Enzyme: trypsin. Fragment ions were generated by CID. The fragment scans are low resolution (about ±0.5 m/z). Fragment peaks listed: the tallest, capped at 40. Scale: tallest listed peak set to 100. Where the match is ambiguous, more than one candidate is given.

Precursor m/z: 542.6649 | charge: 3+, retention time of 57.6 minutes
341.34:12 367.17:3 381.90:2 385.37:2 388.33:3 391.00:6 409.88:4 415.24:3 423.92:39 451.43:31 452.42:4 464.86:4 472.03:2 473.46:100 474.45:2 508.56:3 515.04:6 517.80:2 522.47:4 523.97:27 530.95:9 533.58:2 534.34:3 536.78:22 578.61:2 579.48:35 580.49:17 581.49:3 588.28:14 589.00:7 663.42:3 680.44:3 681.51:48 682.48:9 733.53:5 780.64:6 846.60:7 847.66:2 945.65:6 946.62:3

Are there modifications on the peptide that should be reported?
Yes, the following: a TMTpro tag on the N-terminus and a TMTpro tag on K9.

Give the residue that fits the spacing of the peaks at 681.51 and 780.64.
They sit 99.13 apart, and that matches valine (V) (residue mass 99.07).

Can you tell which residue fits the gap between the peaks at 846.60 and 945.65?
Delta = 99.05; match: valine (V) (residue mass 99.07).

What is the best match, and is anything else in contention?
* (tmtpro)-SINNLVTEK(tmtpro) 99%

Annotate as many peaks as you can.
mz,ion
473.46,b6++
681.51,y3
423.92,b5++
579.48,b8-H2O++
451.43,y1
523.97,b7++
536.78,precursor-H2O+++
580.49,y2
588.28,b8++
341.34,y3++
682.48,y3 M+1
846.60,b5
780.64,y4
391.00,y4++
945.65,b6
733.53,b4
452.42,y1 M+1
946.62,b6 M+1
581.49,y2 M+1
847.66,b5 M+1